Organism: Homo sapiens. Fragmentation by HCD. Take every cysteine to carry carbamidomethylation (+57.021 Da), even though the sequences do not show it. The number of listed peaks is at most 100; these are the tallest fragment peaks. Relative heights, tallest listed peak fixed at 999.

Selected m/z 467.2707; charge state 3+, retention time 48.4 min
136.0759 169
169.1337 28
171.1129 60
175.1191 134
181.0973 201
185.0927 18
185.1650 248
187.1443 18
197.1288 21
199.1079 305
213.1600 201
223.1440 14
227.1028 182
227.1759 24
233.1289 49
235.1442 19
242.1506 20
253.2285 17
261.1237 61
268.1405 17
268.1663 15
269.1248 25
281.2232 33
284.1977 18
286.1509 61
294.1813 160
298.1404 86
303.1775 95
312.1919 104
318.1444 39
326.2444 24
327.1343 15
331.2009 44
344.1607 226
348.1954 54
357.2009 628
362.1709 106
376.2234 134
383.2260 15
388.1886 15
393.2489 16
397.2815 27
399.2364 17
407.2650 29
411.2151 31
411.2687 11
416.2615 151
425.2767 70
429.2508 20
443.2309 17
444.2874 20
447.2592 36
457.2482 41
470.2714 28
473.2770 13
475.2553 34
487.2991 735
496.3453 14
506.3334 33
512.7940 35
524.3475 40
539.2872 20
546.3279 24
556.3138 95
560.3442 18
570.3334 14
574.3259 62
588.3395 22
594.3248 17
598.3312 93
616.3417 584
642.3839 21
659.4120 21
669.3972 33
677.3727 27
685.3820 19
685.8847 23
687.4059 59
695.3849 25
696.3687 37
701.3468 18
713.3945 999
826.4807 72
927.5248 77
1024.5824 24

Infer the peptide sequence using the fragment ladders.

The precursor's neutral mass is 1398.790 Da, given m/z 467.2707 and charge 3+.

y series | from C-terminus | start H2O + H+ (19.018):
y1 175.1191: +156.1013 = R
y2 303.1775: +128.0584 = Q
y3 416.2615: +113.0840 = L/I
y4 487.2991: +71.0376 = A
y5 616.3417: +129.0426 = E
y6 713.3945: +97.0528 = P
y7 826.4807: +113.0862 = L/I
y8 927.5248: +101.0441 = T
y9 1024.5824: +97.0576 = P
End of the y ladder to MH+: 375.22 = an unread stretch

From the N-terminus, the b series, with one proton (1.007) as its origin:
b2 213.1600: +212.1527 = possibly L/I + V
b3 376.2234: +163.0634 = Y
b4 473.2770: +97.0536 = P
b5 574.3259: +101.0489 = T
b6 687.4059: +113.0800 = L/I

Putting the steps together: {212.1527}YPTLPEALQR. This is not a full sequence. L is written for L/I.

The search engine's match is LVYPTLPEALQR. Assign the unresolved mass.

LV weighs 212.152, for the gap of 212.1527.
Peptide mass: 1398.787 Da (calculated).

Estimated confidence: 0.99
Peak annotations: 136.0759: immonium Y; 171.1129: internal-PT-CO; 175.1191: y1; 181.0973: internal-PT-H2O; 185.1650: a2; 199.1079: internal-PT; 213.1600: b2; 227.1028: internal-PE; 233.1289: internal-YP-CO; 242.1506: internal-LQ; 261.1237: internal-YP; 286.1509: y2-NH3; 294.1813: internal-PTL-H2O; 298.1404: internal-PEA; 303.1775: y2; 312.1919: internal-PTL; 344.1607: internal-YPT-H2O; 348.1954: y6-H2O²⁺; 357.2009: y6²⁺; 362.1709: internal-YPT; 376.2234: b3; 399.2364: y3-NH3; 416.2615: y3; 470.2714: y4-NH3; 473.2770: b4; 475.2553: internal-YPTL; 487.2991: y4; 512.7940: y9²⁺; 546.3279: a5; 556.3138: b5-H2O; 574.3259: b5; 594.3248: y10²⁺; 598.3312: y5-H2O; 616.3417: y5; 659.4120: a6; 669.3972: b6-H2O; 687.4059: b6; 695.3849: y6-H2O; 696.3687: y6-NH3; 713.3945: y6; 826.4807: y7; 927.5248: y8; 1024.5824: y9